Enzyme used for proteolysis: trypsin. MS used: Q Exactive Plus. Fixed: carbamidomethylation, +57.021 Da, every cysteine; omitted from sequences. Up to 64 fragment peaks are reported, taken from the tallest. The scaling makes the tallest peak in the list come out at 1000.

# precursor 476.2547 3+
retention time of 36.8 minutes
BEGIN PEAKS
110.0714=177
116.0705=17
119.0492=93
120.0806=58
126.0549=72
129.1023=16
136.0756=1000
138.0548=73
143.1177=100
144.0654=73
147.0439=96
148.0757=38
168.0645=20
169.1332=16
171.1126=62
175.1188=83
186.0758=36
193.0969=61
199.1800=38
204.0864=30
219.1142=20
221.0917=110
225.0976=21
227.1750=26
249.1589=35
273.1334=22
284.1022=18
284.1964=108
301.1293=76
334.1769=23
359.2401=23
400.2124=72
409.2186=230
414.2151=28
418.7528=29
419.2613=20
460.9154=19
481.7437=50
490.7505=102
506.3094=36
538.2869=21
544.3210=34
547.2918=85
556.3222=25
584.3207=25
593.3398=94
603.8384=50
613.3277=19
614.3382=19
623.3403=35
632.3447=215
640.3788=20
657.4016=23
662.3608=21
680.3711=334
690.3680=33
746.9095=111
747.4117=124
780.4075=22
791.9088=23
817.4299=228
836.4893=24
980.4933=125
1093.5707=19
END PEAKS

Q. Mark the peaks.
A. 175.1188 y1 | 359.2401 y3 | 506.3094 y4 | 593.3398 y5 | 680.3711 y6 | 817.4299 y7 | 409.2186 y7^2+ | 980.4933 y8 | 490.7505 y8^2+ | 1093.5707 y9 | 547.2918 y9^2+ | 603.8384 y10^2+ | 632.3447 y11^2+ | 221.0917 b2 | 334.1769 b3 | 662.3608 y6-H2O | 400.2124 y7-H2O^2+ | 481.7437 y8-H2O^2+ | 538.2869 y9-H2O^2+ | 623.3403 y11-H2O^2+ | 193.0969 a2 | 143.1177 internal GL-CO | 171.1126 internal GL | 199.1800 internal LL-CO | 225.0976 internal HS | 227.1750 internal LL | 273.1334 internal YH-CO | 284.1964 internal GLL | 301.1293 internal YH | 414.2151 internal LYH | 110.0714 immonium H | 120.0806 immonium F | 136.0756 immonium Y

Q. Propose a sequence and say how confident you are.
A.
- YGLLYHSSFLAR | 99%

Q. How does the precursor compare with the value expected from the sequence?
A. Taking 476.2541 as the calculated m/z, the error equals +1.2 ppm.

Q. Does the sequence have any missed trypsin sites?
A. None.

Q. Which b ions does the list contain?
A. b2 and b3.

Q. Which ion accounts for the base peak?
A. Assignment for m/z 136.0756: immonium Y, i.e. the immonium ion of tyrosine.